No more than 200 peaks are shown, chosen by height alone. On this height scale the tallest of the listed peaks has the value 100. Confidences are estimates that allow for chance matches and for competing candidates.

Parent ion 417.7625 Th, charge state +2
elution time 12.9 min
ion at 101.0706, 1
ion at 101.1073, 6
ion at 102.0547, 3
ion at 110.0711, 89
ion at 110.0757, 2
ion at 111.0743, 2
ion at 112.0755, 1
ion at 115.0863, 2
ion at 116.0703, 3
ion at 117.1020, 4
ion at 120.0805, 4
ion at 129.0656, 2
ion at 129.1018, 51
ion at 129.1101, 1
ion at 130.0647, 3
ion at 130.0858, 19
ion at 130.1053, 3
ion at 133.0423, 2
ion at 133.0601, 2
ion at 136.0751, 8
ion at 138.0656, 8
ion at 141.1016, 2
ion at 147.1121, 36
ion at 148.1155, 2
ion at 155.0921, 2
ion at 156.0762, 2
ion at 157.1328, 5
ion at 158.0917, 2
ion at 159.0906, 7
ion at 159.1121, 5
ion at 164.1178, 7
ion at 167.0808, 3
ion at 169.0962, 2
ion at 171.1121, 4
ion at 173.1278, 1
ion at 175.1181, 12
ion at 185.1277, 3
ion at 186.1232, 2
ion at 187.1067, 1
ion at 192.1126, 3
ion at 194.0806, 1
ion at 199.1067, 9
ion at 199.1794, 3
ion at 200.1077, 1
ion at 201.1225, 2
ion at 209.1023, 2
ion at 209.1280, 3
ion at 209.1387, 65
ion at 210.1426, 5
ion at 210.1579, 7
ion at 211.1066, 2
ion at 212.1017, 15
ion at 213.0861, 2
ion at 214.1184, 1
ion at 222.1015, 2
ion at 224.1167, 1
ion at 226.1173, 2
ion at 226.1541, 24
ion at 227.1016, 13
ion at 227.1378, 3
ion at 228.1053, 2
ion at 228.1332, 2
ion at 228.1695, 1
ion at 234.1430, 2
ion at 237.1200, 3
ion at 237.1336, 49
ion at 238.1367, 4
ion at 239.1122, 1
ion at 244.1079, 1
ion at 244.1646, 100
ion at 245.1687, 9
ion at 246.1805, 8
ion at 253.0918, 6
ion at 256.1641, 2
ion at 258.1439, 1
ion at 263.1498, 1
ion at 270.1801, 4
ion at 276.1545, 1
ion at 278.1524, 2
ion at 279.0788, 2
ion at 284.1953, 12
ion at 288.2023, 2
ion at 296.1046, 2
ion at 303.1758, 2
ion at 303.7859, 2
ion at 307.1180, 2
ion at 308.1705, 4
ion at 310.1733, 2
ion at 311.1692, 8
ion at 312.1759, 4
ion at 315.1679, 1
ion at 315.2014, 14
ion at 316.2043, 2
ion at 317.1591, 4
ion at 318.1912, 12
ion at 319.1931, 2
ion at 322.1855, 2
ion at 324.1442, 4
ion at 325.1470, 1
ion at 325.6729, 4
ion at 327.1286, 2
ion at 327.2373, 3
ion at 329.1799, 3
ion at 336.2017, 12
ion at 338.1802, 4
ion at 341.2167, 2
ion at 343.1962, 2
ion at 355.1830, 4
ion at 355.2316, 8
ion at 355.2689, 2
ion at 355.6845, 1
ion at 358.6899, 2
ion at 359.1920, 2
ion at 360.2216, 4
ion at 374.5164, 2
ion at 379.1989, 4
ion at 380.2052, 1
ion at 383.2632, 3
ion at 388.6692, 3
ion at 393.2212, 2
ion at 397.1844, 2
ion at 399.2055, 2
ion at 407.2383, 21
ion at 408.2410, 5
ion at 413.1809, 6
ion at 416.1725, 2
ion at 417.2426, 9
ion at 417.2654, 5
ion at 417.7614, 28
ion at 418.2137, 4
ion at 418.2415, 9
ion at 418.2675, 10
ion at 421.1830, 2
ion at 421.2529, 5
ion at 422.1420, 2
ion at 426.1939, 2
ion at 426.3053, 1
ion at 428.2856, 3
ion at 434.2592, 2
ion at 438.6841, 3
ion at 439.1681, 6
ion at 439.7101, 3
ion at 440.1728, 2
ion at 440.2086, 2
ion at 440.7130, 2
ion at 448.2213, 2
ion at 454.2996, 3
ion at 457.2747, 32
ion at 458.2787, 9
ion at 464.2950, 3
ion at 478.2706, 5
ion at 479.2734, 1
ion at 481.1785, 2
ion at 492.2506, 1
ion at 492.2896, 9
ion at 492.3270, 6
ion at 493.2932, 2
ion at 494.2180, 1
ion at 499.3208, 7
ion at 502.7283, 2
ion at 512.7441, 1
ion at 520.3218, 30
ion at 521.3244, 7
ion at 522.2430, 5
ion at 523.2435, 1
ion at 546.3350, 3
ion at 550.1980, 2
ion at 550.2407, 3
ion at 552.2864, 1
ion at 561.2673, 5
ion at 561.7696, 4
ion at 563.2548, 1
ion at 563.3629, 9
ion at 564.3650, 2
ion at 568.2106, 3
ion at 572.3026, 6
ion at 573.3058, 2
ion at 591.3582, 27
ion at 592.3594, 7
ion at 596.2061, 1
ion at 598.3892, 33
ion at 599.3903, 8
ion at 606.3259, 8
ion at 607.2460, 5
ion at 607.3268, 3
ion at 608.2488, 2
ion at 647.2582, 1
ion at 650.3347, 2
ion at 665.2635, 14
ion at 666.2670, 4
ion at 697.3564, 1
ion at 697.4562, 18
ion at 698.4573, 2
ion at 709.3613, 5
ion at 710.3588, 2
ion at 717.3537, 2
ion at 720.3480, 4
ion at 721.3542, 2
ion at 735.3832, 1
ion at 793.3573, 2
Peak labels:
- 244.1646: y2+
- 110.0711: immonium H
- 209.1387: a2+
- 129.1018: y1-H2O+
- 237.1336: b2+
- 147.1121: y1+
- 598.3892: y6+
- 520.3218: b5+
- 417.7614: parent++
- 591.3582: b6+
- 226.1541: y2-H2O+
- 407.2383: b4+
- 130.0858: y1-NH3+
- 697.4562: y7+
- 315.2014: y3+
- 318.1912: b3-H2O+
- 284.1953: int. VAL
- 336.2017: b3+
- 563.3629: a6+
- 245.1687: y2+ isotope
- 355.2316: int. VALA
- 599.3903: y6+ isotope
- 521.3244: b5+ isotope
- 592.3594: b6+ isotope
- 499.3208: y5+
- 492.3270: a5+
- 101.1073: immonium K
- 210.1426: a2+ isotope
- 157.1328: int. AL-CO
- 408.2410: b4+ isotope
- 270.1801: int. VVA
- 238.1367: b2+ isotope
- 171.1121: int. VA
- 383.2632: int. VVAL
- 227.1378: y2-NH3+
- 185.1277: int. AL
- 428.2856: y4+
- 169.0962: int. AP
- 698.4573: y7+ isotope
- 111.0743: immonium H isotope
- 141.1016: int. AP-CO
- 256.1641: int. ALA
- 564.3650: a6+ isotope
- 316.2043: y3+ isotope
- 148.1155: y1+ isotope
- 319.1931: b3-H2O+ isotope
Assignment: HVVALAPK (very high)
Theoretical neutral mass: 833.5123 Da
Intensity explained: 59%
Protein match: N-acetyl-D-glucosamine kinase (LOC116301978, A0A6P8IJX4)
Residues: 250-257
Order not fixed by the main ion series: none

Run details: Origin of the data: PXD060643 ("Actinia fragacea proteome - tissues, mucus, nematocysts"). This one is from Actinia fragacea. Protein digestion was performed with trypsin. MS2 spectra: HCD, acquired on Q Exactive HF.